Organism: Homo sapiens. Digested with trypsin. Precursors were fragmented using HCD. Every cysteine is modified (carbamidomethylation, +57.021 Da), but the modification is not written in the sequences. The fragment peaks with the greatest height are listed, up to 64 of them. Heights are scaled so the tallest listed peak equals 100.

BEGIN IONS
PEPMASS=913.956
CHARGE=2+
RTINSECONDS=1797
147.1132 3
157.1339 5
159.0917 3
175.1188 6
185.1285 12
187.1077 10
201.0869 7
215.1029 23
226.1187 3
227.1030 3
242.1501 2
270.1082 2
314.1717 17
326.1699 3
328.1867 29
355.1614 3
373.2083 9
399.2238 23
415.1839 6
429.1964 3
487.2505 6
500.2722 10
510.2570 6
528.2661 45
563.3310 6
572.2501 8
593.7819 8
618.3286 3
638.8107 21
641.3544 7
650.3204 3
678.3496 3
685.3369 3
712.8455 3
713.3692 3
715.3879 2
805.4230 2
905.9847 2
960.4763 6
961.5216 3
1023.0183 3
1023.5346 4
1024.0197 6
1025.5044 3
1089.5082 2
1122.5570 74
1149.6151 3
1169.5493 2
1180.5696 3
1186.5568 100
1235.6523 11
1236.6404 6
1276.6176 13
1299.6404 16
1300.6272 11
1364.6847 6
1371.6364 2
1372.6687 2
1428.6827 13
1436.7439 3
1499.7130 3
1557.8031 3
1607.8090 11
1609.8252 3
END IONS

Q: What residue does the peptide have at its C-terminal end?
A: R = arginine.

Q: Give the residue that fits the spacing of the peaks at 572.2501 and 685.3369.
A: It works out to 113.0868, which fits leucine or isoleucine (L/I) (residue mass 113.0841).

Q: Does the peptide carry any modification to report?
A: Yes: oxidation on M14.

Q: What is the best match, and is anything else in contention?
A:
* DVLAEIPEQFLSYM[+15.9949]R, 0.99

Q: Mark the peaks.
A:
- y1, 175.1188
- y4, 572.2501
- y5, 685.3369
- y8, 1089.5082
- y9, 1186.5568
- y9 2+, 593.7819
- y10, 1299.6404
- y10 2+, 650.3204
- y11, 1428.6827
- y12, 1499.7130
- b2, 215.1029
- b3, 328.1867
- b4, 399.2238
- b5, 528.2661
- b6, 641.3544
- y8-CH4SO, 1025.5044
- y9-CH4SO, 1122.5570
- y10-CH4SO 2+, 618.3286
- y11-CH4SO, 1364.6847
- b5-H2O, 510.2570
- a2, 187.1077
- a5, 500.2722
- int(LA-CO), 157.1339
- int(LA), 185.1285
- int(AE), 201.0869
- int(PE), 227.1030
- int(LAE), 314.1717
- int(PEQ), 355.1614

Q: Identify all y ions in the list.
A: y1, y4, y5, y8, y9, y10, y11 and y12.

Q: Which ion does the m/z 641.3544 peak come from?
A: At m/z 641.3544: b6, corresponding to the first 6 residues (DVLAEI), charge 1+.

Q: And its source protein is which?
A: Copine-8 (CPNE8, Q86YQ8), residues 526 to 540.